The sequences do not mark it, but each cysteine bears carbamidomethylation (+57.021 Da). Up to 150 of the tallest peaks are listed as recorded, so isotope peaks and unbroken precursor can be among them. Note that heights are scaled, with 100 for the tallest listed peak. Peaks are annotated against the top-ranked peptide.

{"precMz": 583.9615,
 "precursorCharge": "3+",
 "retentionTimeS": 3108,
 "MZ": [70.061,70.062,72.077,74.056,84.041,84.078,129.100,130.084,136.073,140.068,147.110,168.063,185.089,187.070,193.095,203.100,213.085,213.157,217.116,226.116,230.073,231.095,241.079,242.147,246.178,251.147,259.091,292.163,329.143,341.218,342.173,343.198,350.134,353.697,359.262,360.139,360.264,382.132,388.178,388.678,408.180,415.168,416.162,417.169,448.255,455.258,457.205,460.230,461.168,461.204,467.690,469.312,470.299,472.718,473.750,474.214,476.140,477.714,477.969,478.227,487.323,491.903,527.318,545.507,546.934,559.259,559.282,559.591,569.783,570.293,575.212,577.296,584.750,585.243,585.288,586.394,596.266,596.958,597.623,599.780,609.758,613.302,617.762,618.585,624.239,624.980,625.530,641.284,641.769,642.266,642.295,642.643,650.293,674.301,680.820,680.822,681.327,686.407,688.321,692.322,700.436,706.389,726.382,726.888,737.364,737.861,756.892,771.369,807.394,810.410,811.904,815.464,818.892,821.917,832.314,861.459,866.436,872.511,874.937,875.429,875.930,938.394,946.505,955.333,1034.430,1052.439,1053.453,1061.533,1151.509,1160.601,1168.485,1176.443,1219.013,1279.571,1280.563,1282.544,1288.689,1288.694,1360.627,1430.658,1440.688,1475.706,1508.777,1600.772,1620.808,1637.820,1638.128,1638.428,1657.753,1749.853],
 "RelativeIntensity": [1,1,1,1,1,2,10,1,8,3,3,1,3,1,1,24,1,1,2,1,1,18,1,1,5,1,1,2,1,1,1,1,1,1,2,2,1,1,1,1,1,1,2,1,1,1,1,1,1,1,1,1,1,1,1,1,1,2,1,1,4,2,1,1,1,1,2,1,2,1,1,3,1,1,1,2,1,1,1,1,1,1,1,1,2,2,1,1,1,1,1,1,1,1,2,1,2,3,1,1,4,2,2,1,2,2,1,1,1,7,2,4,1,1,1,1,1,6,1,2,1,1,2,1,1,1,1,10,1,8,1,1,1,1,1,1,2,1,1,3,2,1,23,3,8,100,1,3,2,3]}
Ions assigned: 130.084 -> y1-NH3 | 136.073 -> immonium Y | 147.110 -> y1 | 203.100 -> y3^2 | 388.178 -> y3-NH3 | 680.822 -> y11^2 | 681.327 -> y11^2 M+1 | 737.364 -> y12^2 | 737.861 -> y12^2 M+1 | 771.369 -> b6 | 818.892 -> y13^2 | 866.436 -> y7 | 1360.627 -> y11
Candidates:
#1 LYIHEDIADKFEEK (prob. 90%)
Formula: C80H120N18O26
Theoretical neutral mass: 1748.8621 Da
Precursor error: +0.3 ppm
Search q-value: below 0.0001
Measured neutral mass: 1748.863 Da
Residues whose order the peaks leave open: H4-D6, A8-F11

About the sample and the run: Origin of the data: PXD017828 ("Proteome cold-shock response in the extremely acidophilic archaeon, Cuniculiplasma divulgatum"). The sample originates from Cuniculiplasma divulgatum. Sample details: strain: S5 (JCM 30642T); material: cells; medium: modified DSMZ medium 88. Cleaved with trypsin.